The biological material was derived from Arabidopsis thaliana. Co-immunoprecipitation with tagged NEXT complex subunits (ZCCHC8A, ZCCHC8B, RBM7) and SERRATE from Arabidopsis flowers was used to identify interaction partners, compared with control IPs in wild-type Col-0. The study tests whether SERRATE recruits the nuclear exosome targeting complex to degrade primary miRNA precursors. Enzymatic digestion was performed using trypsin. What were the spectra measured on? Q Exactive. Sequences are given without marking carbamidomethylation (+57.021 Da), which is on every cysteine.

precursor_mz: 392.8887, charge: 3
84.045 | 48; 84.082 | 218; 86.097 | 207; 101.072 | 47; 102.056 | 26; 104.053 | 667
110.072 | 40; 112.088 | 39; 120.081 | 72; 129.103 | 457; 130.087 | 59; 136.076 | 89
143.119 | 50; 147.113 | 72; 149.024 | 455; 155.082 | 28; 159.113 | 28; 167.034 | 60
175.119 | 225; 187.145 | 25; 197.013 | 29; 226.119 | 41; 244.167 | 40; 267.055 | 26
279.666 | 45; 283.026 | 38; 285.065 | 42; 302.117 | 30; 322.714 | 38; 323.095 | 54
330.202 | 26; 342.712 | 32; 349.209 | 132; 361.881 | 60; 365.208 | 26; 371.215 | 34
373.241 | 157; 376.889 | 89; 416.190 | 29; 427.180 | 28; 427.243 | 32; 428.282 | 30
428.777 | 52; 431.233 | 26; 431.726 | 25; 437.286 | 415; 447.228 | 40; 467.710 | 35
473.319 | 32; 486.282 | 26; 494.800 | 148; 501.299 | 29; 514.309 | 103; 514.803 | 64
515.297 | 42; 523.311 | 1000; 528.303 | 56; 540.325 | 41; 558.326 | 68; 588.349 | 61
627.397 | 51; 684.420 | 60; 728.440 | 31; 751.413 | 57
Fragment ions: 523.311 (y9++), 104.053 (immonium M), 437.286 (y7++), 175.119 (y1), 84.082 (immonium K-NH3), 86.097 (immonium L/I), 373.241 (y6++), 494.800 (y8++), 349.209 (y9+++), 514.309 (y4-NH3), 514.803 (y9-NH3++), 428.777 (y7-NH3++), 627.397 (y5-NH3), 112.088 (immonium R-NH3), 322.714 (y5++), 728.440 (y6-NH3), 428.282 (y7-H2O++), 330.202 (y8+++), 486.282 (y8-NH3++)
Likeliest peptide: MGDKTLTVRR
Probability correct: 0.99
Formula: C48H89N17O15S; Cleavages seen: 6 of 9; Order not fixed by the main ion series: L6-R9